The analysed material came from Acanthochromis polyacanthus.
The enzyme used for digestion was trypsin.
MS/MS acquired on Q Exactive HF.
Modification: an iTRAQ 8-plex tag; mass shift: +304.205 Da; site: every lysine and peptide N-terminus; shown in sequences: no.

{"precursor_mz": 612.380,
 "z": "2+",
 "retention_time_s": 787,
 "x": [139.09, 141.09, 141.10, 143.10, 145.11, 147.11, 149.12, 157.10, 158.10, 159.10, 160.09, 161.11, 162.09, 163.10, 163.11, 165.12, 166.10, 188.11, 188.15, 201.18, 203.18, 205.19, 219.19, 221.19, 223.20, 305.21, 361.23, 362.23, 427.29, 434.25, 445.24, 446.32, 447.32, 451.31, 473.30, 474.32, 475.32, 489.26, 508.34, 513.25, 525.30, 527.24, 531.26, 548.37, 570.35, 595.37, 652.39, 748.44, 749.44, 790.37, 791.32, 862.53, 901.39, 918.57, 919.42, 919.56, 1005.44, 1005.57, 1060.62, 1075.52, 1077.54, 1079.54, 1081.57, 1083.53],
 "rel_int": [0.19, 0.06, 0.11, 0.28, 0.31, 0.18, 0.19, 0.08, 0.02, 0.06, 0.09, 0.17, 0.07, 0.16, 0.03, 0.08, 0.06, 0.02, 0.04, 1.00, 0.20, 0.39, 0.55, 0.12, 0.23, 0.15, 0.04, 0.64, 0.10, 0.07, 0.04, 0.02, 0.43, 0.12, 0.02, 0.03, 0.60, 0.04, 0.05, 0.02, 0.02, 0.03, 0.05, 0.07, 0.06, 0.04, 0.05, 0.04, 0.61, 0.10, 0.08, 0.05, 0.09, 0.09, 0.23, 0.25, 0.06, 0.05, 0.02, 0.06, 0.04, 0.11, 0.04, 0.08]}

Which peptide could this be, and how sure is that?
GLPGSGK (99%)

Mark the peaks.
mz,ion
305.21,cleaved tag
362.23,b1
447.32,a2
451.31,y1
475.32,b2
508.34,y2
595.37,y3
652.39,y4
749.44,y5
862.53,y6

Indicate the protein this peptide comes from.
YLP motif-containing protein 1 (A0A3Q1FXP7), residues 1710 to 1716 (shared; other genes: 10).

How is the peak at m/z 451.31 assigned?
You are looking at y1 at m/z 451.31, which corresponds to the last residue (K), charge 1+.

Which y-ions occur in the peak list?
y1, y2, y3, y4, y5 and y6.

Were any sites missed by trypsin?
No.